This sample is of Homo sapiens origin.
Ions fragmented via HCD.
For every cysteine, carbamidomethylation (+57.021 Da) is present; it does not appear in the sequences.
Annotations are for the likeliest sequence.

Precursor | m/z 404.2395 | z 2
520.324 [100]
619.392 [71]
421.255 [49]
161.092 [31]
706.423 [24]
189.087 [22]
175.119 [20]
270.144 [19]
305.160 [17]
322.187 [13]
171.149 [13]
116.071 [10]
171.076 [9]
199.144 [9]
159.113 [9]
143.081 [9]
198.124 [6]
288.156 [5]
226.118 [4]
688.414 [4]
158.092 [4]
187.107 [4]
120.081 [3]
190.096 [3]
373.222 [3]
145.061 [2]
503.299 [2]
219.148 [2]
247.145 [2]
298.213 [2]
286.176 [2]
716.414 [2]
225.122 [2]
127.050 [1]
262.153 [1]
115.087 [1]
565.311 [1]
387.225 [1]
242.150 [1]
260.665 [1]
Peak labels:
mz,ion
175.119,y1 +R
322.187,y2 +F
421.255,y3 +V
520.324,y4 +V
260.665,y4++
619.392,y5 +V
706.423,y6 +S
189.087,b2 +TS
288.156,b3 +V
387.225,b4 +V
158.092,y1-NH3
305.160,y2-NH3
503.299,y4-NH3
688.414,y6-H2O
171.076,b2-H2O
270.144,b3-H2O
161.092,a2
159.113,int(SV-CO)
171.149,int(VV-CO)
187.107,int(SV)
199.144,int(VV)
219.148,int(VF-CO)
247.145,int(VF)
286.176,int(SVV)
298.213,int(VVV)
120.081,F immonium
Proposed sequence: TSVVVFR
Match probability: 0.99
Close rivals: -
Modifications: none; Chemical formula: C37H62N10O10; Precursor mass error: -0.7 ppm; Share of listed intensity explained: 90%; Cleavages seen: 6 of 6; Protein's organism: Homo sapiens; Neutral mass: 806.464 Da; Residues the ladder does not order: none